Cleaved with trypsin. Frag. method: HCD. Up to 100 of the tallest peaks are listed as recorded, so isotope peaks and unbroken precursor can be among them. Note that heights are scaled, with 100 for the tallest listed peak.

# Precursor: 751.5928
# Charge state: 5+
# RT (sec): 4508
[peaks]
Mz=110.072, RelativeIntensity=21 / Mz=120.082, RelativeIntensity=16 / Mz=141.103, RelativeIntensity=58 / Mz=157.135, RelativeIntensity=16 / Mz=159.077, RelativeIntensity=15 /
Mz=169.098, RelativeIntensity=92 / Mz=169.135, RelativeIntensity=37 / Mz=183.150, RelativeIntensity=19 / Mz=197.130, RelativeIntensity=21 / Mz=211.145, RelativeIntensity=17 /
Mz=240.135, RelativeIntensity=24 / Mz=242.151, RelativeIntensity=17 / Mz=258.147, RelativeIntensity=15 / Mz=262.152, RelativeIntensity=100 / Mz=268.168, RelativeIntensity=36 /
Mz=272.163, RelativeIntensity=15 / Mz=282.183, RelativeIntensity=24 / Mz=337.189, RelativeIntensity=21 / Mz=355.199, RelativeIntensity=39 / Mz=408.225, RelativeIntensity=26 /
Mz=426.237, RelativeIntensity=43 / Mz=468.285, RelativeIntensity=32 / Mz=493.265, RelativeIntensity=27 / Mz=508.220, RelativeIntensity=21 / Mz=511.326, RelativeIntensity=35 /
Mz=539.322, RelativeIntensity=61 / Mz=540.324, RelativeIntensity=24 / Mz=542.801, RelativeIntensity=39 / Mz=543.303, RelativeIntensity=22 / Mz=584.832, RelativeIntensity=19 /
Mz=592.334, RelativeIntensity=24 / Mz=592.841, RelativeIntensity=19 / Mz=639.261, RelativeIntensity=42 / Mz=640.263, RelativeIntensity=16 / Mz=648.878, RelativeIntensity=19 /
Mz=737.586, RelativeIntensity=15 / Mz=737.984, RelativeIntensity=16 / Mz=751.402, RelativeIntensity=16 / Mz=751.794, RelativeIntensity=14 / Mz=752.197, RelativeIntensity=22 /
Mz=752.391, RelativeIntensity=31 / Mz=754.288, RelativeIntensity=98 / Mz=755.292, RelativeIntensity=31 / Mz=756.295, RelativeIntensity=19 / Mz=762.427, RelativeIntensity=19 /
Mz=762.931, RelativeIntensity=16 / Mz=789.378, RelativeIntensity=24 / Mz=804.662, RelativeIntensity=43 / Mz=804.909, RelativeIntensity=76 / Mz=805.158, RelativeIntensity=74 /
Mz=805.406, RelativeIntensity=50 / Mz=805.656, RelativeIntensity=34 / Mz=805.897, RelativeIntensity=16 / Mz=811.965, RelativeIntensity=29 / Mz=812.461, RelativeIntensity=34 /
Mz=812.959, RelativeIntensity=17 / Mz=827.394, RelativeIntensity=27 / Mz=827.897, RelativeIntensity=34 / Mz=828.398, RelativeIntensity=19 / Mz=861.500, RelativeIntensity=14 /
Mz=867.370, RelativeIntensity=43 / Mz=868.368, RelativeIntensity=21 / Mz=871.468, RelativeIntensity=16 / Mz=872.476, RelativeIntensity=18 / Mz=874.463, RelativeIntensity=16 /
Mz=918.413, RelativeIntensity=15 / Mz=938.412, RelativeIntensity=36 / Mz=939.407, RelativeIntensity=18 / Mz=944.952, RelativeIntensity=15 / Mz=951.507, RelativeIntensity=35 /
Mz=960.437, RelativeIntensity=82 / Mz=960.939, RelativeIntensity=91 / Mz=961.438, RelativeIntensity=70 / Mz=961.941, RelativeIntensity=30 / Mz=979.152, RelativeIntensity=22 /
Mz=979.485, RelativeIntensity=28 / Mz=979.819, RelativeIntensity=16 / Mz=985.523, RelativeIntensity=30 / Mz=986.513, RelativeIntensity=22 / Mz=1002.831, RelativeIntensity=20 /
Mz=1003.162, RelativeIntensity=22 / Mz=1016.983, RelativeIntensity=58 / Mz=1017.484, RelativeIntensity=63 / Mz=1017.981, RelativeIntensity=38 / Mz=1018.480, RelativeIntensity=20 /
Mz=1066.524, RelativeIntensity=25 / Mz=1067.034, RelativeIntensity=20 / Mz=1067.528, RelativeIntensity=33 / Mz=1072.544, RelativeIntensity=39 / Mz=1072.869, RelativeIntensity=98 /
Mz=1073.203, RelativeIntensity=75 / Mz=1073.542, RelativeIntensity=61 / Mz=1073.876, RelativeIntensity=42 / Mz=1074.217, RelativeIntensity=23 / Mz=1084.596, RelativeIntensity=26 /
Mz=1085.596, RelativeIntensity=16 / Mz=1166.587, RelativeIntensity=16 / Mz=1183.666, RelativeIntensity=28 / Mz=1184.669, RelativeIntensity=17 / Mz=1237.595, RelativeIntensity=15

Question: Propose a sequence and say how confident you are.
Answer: APVSALPLAPNHLGGGAVVLGAESHASKDVAIDMMDSR, near certain

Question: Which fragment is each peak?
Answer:
262.152 → y2
508.220 → y4
639.261 → y5
754.288 → y6
867.370 → y7
938.412 → y8
960.437 → y18^2
1016.983 → y19^2
1066.524 → y20^2
1072.544 → y32^3
169.098 → b2
268.168 → b3
355.199 → b4
426.237 → b5
539.322 → b6
584.832 → b12^2
762.427 → b17^2
811.965 → b18^2
861.500 → b19^2
337.189 → b4-H2O
408.225 → b5-H2O
141.103 → a2
511.326 → a6
159.077 → internal SA
169.135 → internal PV-CO
183.150 → internal LP-CO
197.130 → internal PV
211.145 → internal LP
240.135 → internal VSA-H2O
242.151 → internal LGA
258.147 → internal VSA
272.163 → internal SAL
282.183 → internal ALP
468.285 → internal PVSAL
110.072 → immonium H
540.324 → b6 M+1
640.263 → y5 M+1
755.292 → y6 M+1
756.295 → y6 M+2
762.931 → b17^2 M+1
812.461 → b18^2 M+1
812.959 → b18^2 M+2
868.368 → y7 M+1
939.407 → y8 M+1
960.939 → y18^2 M+1
961.438 → y18^2 M+2
961.941 → y18^2 M+3
1017.484 → y19^2 M+1
1017.981 → y19^2 M+2
1018.480 → y19^2 M+3
1067.034 → y20^2 M+1
1067.528 → y20^2 M+2

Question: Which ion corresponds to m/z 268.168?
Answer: The ion observed at m/z 268.168 is b3. It represents the first 3 residues (APV), charge 1+.

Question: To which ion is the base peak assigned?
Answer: m/z 262.152 = y2; the last 2 residues (SR), charge 1+.

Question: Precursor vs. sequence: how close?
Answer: The error is +7.9 ppm relative to the theoretical m/z of 751.5868.

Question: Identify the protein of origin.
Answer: Syntaxin-5 (STX5, Q13190), residues 214 to 251.